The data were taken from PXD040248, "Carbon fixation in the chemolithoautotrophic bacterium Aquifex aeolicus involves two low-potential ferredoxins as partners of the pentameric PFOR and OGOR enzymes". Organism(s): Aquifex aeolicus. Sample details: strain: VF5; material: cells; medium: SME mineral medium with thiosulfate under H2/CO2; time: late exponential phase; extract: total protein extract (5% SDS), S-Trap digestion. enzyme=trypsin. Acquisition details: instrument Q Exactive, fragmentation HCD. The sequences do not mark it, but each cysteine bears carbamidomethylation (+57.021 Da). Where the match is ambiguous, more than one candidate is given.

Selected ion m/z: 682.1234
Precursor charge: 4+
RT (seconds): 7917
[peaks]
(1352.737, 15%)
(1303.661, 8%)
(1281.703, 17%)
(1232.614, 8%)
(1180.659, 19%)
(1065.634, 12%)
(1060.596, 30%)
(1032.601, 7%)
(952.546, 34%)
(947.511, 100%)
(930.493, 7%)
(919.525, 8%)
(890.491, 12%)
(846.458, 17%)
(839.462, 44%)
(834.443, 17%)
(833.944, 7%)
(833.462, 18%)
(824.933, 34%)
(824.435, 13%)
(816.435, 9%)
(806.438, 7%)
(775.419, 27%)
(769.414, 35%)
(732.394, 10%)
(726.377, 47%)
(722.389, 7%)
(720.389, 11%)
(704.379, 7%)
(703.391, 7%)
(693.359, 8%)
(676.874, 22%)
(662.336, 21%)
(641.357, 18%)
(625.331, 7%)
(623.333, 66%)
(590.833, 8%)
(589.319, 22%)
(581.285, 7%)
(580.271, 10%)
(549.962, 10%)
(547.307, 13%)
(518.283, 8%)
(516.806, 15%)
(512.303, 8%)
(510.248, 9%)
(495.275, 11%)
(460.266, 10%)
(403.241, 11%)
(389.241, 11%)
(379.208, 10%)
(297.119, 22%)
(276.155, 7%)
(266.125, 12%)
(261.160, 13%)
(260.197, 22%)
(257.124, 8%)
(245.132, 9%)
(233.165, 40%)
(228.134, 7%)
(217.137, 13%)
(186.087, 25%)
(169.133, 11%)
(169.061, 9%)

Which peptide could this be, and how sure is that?
1. IMIHQPLGGIQGQATDIIIHAEEIK 99%

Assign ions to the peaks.
947.511 -> b9; 623.333 -> b5; 726.377 -> y6; 839.462 -> y7; 769.414 -> y14++; 824.933 -> y15-NH3++; 952.546 -> y8; 1060.596 -> b10; 186.087 -> internal QG; 589.319 -> y5; 676.874 -> y12++; 260.197 -> y2; 1180.659 -> y10; 641.357 -> y11++; 1281.703 -> y11; 1352.737 -> y12; 217.137 -> a2; 824.435 -> y15-H2O++; 1065.634 -> y9; 890.491 -> b8; 266.125 -> internal HQ; 495.275 -> b4; 720.389 -> b6; 389.241 -> y3; 379.208 -> internal IHQ; 732.394 -> y13-NH3++; 510.248 -> internal MIHQ; 245.132 -> b2; 590.833 -> y10++; 257.124 -> internal GQA; 518.283 -> y4; 930.493 -> b9-NH3; 228.134 -> internal LGG; 1032.601 -> a10
Probable co-eluting peptide: FLGGTFVASGGTTALDSAIEK, 3+, precursor 681.35. Ions: 261.160 -> b2; 276.155 -> y2; 547.307 -> y5; 662.336 -> y6; 722.389 -> b7; 775.419 -> y7; 846.458 -> y8